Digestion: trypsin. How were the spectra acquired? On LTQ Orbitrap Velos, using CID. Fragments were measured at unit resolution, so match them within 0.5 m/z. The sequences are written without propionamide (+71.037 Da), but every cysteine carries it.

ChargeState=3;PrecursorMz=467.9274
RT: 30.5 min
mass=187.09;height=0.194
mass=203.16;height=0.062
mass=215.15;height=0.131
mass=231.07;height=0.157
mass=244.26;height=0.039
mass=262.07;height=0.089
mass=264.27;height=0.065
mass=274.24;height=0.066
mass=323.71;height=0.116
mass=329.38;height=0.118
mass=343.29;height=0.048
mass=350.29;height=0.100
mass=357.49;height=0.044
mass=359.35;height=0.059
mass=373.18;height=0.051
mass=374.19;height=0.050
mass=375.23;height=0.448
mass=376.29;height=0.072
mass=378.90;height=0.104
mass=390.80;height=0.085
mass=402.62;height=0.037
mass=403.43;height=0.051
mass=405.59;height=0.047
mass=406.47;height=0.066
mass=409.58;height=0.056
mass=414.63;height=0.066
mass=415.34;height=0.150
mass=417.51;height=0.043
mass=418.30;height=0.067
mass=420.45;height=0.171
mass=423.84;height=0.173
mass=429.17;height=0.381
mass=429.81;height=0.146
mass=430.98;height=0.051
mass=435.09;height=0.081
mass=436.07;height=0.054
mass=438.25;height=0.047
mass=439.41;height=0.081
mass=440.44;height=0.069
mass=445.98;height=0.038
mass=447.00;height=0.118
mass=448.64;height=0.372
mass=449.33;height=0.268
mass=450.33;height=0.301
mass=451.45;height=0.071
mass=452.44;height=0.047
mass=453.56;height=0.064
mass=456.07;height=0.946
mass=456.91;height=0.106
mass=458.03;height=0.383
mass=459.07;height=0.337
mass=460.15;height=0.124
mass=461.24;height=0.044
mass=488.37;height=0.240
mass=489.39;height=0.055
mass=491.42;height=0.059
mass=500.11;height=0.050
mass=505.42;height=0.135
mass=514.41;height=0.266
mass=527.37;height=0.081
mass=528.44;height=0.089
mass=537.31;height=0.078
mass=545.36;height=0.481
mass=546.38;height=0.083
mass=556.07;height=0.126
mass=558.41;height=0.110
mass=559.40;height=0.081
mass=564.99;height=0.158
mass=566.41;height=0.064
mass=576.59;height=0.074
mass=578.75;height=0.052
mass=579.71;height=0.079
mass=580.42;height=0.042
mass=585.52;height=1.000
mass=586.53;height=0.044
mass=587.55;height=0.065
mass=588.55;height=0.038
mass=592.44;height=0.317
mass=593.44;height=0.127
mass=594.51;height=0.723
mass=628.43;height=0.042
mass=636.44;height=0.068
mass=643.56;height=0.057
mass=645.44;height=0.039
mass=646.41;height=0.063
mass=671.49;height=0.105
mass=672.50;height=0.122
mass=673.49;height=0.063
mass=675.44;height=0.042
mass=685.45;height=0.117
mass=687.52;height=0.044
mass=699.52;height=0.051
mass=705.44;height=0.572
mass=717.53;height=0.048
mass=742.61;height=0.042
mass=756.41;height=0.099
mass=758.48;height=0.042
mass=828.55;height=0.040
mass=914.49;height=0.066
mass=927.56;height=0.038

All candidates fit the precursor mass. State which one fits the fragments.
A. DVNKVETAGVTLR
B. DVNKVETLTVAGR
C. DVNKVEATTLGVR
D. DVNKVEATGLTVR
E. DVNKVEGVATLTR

Answer: D

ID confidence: 99%
Interpreted peaks:
- 187.09: a2
- 215.15: b2
- 274.24: y2
- 323.71: y6++
- 375.23: y3
- 376.29: y3 isotope
- 378.90: b7++
- 420.45: b8-H2O++
- 423.84: y8++
- 429.17: b8++
- 458.03: b9++
- 488.37: y4
- 489.39: y4 isotope
- 505.42: b10-H2O++
- 514.41: b10++
- 527.37: y5-H2O
- 545.36: y5
- 546.38: y5 isotope
- 564.99: b11++
- 594.51: y11++
- 646.41: y6
- 685.45: b6
- 717.53: y7
- 756.41: b7
- 914.49: b9